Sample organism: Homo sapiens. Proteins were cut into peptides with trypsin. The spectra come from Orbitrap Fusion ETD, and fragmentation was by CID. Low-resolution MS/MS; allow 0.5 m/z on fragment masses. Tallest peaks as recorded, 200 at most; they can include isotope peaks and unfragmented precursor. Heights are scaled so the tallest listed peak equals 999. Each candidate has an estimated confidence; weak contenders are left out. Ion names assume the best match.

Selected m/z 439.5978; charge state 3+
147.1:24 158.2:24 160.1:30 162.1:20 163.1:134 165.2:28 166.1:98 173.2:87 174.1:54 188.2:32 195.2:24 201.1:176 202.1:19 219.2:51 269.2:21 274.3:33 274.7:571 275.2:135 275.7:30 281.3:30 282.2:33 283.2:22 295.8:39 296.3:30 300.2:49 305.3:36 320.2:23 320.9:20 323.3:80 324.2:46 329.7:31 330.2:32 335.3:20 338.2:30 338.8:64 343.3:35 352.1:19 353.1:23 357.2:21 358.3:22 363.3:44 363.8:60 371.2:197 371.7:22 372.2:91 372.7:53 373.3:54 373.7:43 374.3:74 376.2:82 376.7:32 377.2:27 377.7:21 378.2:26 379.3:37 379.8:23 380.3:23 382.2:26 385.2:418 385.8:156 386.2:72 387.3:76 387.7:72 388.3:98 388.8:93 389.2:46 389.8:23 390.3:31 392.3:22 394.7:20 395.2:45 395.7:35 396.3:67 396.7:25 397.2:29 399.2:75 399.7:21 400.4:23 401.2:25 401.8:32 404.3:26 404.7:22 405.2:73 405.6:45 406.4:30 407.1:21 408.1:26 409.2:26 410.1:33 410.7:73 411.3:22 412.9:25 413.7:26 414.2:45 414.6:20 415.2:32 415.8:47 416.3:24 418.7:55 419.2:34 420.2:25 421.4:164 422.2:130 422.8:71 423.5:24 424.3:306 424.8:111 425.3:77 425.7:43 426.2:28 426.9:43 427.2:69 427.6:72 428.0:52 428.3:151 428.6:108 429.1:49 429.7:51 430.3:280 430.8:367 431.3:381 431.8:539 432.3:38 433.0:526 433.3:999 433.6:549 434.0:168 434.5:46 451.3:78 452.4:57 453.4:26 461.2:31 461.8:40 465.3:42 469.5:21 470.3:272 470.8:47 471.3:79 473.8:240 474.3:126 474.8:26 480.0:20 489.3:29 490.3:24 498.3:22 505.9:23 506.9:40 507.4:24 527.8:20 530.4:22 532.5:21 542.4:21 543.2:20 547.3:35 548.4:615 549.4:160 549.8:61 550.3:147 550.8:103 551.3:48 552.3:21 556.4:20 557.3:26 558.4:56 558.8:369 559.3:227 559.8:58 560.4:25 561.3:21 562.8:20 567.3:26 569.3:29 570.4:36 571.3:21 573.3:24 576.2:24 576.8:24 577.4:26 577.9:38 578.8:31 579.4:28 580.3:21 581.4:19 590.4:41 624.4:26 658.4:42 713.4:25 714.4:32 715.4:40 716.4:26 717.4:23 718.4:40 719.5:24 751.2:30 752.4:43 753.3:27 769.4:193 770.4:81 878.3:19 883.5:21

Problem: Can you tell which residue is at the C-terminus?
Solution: K, lysine.

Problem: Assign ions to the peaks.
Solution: y1 (451.3); y2 (548.4); y2^2+ (274.7); y5^2+ (424.3); y6^2+ (473.8); y8^2+ (558.8); b2 (201.1); b4 (371.2); b5 (470.3); b8 (769.4); b8^2+ (385.2); y1-H2O (433.3); b8-H2O^2+ (376.2); a2 (173.2); y2 M+1 (549.4); b8 M+1 (770.4)

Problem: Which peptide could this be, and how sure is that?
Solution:
#1 TVGIVGNQPK(itraq8) | firm

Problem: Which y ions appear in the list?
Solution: y1, y2, y5, y6 and y8.

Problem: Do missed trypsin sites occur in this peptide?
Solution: There are none.